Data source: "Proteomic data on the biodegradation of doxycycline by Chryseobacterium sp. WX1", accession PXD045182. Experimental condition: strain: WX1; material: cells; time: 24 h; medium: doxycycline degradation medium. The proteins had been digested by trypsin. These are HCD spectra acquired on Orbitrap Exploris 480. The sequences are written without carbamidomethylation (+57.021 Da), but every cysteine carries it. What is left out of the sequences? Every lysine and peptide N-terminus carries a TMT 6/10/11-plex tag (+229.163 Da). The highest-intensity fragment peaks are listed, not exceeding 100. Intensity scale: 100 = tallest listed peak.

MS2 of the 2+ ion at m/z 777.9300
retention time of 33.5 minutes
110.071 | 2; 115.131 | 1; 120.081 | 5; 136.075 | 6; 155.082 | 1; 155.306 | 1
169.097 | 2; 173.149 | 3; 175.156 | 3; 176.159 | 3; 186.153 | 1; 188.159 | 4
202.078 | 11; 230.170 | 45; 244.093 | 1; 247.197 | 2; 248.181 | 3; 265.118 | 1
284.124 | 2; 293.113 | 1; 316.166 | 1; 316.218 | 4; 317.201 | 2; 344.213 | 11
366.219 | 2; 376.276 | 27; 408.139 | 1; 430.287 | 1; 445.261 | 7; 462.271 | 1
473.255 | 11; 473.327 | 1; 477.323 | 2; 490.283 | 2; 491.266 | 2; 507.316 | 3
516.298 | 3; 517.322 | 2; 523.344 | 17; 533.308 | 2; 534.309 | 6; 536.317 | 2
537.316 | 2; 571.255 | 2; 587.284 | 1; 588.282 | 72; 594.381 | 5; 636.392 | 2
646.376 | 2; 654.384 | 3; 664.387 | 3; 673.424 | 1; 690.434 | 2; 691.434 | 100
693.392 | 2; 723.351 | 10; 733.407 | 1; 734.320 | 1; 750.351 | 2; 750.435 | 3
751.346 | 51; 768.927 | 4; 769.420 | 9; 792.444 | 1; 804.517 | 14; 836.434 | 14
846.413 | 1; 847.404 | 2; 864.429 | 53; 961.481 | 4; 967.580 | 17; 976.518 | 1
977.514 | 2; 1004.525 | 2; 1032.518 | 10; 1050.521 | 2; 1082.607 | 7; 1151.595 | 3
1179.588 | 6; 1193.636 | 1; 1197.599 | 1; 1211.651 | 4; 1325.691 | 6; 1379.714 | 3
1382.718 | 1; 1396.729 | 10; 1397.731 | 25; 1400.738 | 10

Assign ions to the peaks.
F immonium at 120.08, Y immonium at 136.08, internal PA at 169.10, tag ion at 230.17, internal PAF at 316.17, a1 at 316.22, b1 at 344.21, y1 at 376.28, internal EDY at 408.14, a2 at 445.26, b2 at 473.26, y2 at 523.34, b3-17 at 571.26, b3 at 588.28, y3 at 594.38, y4-18 at 673.42, y4 at 691.43, a4 at 723.35, b4-17 at 734.32, b4 at 751.35, precursor-18^2+ at 768.93, precursor-17^2+ at 769.42, y5 at 804.52, a5 at 836.43, b5-18 at 846.41, b5-17 at 847.40, b5 at 864.43, b6 at 961.48, y6 at 967.58, a7 at 1004.53, b7 at 1032.52, y7 at 1082.61, a8 at 1151.60, b8 at 1179.59, y8-18 at 1193.64, y8 at 1211.65

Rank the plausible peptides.
NEDYLPAFK
Match confidence: secure, 99%

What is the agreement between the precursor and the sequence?
The deviation from the calculated m/z of 777.9320 is -2.6 ppm.

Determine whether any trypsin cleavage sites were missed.
Missed cleavages: none.